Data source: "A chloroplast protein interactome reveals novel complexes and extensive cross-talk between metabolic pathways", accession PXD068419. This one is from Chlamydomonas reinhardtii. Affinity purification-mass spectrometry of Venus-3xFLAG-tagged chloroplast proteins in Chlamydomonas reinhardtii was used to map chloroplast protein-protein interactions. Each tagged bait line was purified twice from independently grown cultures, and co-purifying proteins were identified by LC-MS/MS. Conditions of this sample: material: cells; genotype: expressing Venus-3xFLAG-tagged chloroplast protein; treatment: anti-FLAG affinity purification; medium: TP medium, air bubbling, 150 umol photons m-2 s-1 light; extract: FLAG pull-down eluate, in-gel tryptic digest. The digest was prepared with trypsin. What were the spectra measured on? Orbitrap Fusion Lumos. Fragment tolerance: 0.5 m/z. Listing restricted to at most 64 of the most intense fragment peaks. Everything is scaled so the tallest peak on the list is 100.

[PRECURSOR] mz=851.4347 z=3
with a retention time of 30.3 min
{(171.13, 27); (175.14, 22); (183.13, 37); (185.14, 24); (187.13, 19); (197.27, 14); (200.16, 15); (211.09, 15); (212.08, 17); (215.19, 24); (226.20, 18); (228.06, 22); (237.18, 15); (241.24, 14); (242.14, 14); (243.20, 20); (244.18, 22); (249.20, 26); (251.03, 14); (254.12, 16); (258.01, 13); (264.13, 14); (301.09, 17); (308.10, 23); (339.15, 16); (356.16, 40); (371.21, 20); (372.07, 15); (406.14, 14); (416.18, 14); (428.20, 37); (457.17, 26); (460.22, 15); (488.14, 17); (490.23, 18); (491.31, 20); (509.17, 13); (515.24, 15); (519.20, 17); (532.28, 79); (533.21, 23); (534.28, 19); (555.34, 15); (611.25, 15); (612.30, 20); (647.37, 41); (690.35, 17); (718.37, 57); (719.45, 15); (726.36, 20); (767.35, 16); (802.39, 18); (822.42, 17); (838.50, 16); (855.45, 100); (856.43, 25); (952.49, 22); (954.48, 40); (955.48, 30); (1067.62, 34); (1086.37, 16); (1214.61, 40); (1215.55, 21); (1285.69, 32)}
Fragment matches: [(175.14, "y1 +R"), (532.28, "y5"), (647.37, "y6 +D"), (718.37, "y7 +A"), (855.45, "y8 +H"), (428.20, "y8++"), (954.48, "y9 +V"), (1067.62, "y10 +I"), (1214.61, "y11 +F"), (1285.69, "y12 +A"), (228.06, "b2 +LN"), (356.16, "b3 +Q"), (519.20, "b4 +Y"), (244.18, "y2-H2O"), (515.24, "y5-NH3"), (211.09, "b2-NH3"), (339.15, "b3-NH3"), (200.16, "a2"), (491.31, "a4"), (533.21, "y5 iso1"), (719.45, "y7 iso1"), (856.43, "y8 iso1"), (955.48, "y9 iso1"), (1215.55, "y11 iso1")]
Sequences that fit:
#1 LNQYLQTYDKAFIVHADNVGSR - confident
Modifications: none | Elemental formula: C114H174N32O35 | Precursor error: +0.1 ppm | Matched intensity: 52% | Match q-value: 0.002 | Organism: Chlamydomonas reinhardtii | Stretches of unproven order: L1-N2, L5-K10, N18-S21